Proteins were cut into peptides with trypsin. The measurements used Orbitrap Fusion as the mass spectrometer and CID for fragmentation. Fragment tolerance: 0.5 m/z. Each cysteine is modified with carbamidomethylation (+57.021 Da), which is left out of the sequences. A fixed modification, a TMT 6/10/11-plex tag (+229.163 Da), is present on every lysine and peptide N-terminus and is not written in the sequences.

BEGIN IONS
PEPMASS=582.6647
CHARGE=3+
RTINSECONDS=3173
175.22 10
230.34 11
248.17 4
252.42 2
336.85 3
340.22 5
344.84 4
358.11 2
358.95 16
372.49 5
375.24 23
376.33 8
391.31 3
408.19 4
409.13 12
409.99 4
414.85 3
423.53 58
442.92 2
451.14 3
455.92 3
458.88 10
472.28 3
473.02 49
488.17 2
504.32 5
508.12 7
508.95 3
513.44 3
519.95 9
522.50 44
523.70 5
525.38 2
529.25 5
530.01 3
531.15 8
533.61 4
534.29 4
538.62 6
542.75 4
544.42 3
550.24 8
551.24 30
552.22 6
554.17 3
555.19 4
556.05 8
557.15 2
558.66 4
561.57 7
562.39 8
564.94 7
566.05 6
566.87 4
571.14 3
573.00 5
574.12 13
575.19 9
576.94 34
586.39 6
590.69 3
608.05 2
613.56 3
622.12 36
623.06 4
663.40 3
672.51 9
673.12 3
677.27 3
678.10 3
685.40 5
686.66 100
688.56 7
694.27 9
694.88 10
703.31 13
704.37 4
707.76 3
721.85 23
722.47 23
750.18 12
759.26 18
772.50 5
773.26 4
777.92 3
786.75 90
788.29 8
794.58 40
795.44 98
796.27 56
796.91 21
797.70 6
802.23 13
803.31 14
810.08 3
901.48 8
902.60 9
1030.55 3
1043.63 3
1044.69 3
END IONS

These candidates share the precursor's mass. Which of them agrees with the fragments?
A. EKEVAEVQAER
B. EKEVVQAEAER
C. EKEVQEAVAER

Candidate B.

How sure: 99%
Labelled peaks:
- 175.22: y1 +R
- 375.24: y3 +AE
- 703.31: y6 +QAE
- 802.23: y7 +V
- 901.48: y8 +V
- 1030.55: y9 +E
- 694.88: y10++ +K
- 423.53: b3++ +EKE
- 473.02: b4++ +V
- 1043.63: b5 +V
- 522.50: b5++
- 622.12: b7++ +QA
- 686.66: b8++ +E
- 721.85: b9++ +A
- 786.75: b10++ +E
- 358.95: b2++ or b1
- 576.94: p-H2O+++
- 376.33: y3 13C
- 704.37: y6 13C